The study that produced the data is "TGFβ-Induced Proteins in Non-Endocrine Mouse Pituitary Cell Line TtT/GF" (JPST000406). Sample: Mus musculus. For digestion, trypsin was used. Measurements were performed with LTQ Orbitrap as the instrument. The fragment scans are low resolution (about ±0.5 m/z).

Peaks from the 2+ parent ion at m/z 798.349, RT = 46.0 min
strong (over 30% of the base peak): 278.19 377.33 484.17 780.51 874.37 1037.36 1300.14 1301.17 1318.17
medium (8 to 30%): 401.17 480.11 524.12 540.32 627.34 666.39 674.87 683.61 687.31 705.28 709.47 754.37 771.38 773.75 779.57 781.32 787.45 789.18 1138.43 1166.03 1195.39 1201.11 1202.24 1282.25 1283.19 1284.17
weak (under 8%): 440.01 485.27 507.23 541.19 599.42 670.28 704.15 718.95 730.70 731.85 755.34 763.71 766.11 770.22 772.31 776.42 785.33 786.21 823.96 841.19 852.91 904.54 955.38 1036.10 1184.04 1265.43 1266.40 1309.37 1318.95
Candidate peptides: {"DNGNGTYSC(+57.02)SYVPR(+6.02)": 0.99}
Modified residues: carbamidomethylation on C9 and a heavy SILAC label on R14
Formula: C59[13C]6H96N20O25S
Protein's organism: Mus musculus
Order not fixed by the main ion series: D1-G3, P13-R14
Fragment matches:
  278.19 y2+
  377.33 y3+
  401.17 b4+
  440.01 b5-H2O+
  540.32 y4+
  627.34 y5+
  674.87 y12-H2O++
  704.15 b7-H2O+
  705.28 b7-NH3+
  770.22 y6-NH3+
  787.45 y6+
  789.18 precursor-H2O++
  874.37 y7+
  1037.36 y8+
  1138.43 y9+
  1195.39 y10+
  1202.24 b11-NH3+
  1309.37 y11+
  1318.17 b12+